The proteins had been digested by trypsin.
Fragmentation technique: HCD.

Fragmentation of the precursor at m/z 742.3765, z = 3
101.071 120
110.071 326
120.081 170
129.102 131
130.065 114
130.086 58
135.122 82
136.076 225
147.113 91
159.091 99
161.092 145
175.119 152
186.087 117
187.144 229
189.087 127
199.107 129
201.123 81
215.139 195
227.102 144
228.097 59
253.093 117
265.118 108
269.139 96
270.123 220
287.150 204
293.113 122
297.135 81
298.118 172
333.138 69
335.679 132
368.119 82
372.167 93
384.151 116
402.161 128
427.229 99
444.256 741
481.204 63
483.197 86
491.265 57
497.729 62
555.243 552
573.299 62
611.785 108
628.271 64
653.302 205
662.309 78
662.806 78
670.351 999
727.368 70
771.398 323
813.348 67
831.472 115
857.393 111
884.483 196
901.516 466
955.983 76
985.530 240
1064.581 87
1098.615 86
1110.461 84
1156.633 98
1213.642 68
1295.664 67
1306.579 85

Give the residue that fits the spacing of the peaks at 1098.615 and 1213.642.
For a gap of 115.027, the match is aspartate (D), with residue mass 115.027.

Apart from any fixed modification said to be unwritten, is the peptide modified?
No.

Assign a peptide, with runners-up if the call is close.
{"QWGQFLDHDITLTPEPATR": "90%"}

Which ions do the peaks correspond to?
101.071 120 a(1)
110.071 326 H immonium
120.081 170 F immonium
129.102 131 ?
130.065 114 ?
130.086 58 ?
135.122 82 ?
136.076 225 ?
147.113 91 ?
159.091 99 W immonium
161.092 145 ?
175.119 152 y(1)
186.087 117 internal-GQ
187.144 229 internal-IT-CO
189.087 127 ?
199.107 129 internal-TP
201.123 81 ?
215.139 195 internal-IT
227.102 144 internal-PE
228.097 59 ?
253.093 117 internal-DH
265.118 108 ?
269.139 96 ?
270.123 220 ?
287.150 204 y(5)++
293.113 122 ?
297.135 81 b(2)-H2O
298.118 172 b(2)-NH3
333.138 69 ?
335.679 132 y(6)++
368.119 82 internal-DHD
372.167 93 b(3)
384.151 116 ?
402.161 128 ?
427.229 99 y(4)-NH3
444.256 741 y(4)
481.204 63 internal-LDHD
483.197 86 b(4)-NH3
491.265 57 ?
497.729 62 b(8)-H2O++
555.243 552 b(9)-H2O++
573.299 62 y(5)
611.785 108 b(10)-H2O++
628.271 64 ?
653.302 205 ?
662.309 78 b(11)-H2O++
662.806 78 b(11)-NH3++
670.351 999 y(6)
727.368 70 ?
771.398 323 y(7)
813.348 67 ?
831.472 115 ?
857.393 111 b(7)-H2O
884.483 196 y(8)
901.516 466 ?
955.983 76 y(17)++
985.530 240 y(9)
1064.581 87 ?
1098.615 86 y(10)
1110.461 84 b(9)-NH3
1156.633 98 ?
1213.642 68 y(11)
1295.664 67 ?
1306.579 85 ?

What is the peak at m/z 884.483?
It is y(8) at m/z 884.483: the last 8 residues (LTPEPATR), charge 1+.